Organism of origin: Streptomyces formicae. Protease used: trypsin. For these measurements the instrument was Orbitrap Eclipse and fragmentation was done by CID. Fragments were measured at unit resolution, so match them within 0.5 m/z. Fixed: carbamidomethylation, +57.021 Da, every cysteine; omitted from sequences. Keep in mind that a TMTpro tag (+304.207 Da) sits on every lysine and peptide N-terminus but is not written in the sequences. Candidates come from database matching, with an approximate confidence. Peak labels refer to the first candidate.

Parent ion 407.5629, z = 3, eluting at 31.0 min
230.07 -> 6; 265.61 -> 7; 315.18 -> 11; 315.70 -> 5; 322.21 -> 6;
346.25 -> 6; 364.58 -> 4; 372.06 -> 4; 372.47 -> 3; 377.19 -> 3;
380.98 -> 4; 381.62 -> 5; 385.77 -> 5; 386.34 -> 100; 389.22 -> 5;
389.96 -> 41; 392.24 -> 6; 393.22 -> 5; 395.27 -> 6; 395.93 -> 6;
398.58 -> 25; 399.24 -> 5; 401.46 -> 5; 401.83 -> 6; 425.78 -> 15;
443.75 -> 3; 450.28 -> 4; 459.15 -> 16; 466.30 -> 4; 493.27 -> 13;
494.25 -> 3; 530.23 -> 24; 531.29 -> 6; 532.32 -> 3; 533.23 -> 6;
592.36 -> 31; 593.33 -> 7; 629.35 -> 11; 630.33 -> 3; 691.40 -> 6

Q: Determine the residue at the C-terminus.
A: Arginine (R).

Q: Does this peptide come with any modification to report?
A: Reportable modification: yes; oxidation on M7.

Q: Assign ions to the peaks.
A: y2 = 322.21, y3 = 459.15, y4 = 530.23, y4^2 = 265.61, y5 = 629.35, y5^2 = 315.18, b1 = 392.24, b2 = 493.27, b3 = 592.36, b4 = 691.40, b4^2 = 346.25, b6^2 = 450.28, b2 isotope = 494.25, y4 isotope = 531.29, b3 isotope = 593.33, y5 isotope = 630.33

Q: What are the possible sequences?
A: STVVAHM(ox)R [99%]

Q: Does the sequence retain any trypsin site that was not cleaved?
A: Zero missed sites.

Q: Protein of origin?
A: Guanylate kinase (gmk, A0A291Q3D7), residues 31 to 38.